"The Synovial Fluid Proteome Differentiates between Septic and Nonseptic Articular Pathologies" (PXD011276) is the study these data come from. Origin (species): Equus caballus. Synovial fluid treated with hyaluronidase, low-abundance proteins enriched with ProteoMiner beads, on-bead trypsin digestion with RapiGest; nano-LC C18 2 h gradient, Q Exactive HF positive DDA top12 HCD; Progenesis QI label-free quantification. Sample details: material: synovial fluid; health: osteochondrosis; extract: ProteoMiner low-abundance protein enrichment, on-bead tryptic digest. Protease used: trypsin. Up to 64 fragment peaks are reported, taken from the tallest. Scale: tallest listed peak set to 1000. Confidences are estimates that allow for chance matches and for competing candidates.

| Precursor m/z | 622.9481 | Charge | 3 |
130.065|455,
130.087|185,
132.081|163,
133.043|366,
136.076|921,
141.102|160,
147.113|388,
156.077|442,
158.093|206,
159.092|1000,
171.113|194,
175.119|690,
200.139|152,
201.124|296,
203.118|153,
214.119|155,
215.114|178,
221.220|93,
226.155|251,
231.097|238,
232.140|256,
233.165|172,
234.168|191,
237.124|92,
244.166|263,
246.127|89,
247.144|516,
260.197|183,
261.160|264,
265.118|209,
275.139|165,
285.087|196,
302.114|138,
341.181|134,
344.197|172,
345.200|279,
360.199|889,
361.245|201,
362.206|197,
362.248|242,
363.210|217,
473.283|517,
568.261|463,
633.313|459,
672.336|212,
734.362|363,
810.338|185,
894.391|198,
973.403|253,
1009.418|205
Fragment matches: y1+ (175.12), y2+ (232.14), y4+ (360.20), y5+ (473.28), y6+ (633.31), y7+ (734.36), y8+ (894.39), y9+ (1009.42), b2+ (226.16), b3+ (341.18), b6+ (672.34), y1-NH3+ (158.09), y2-NH3+ (215.11), C(cam) immonium (133.04), W immonium (159.09)
Proposed peptides:
#1 PKDSMIWDC(cam)TC(cam)IGAGR - near certain
PTMs: carbamidomethylation on C9 and carbamidomethylation on C11 | Mass error: +0.1 ppm | Bond coverage: 11 of 15 | Species: Equus caballus | Residues whose order the peaks leave open: P1-K2, S4-I6, G13-A14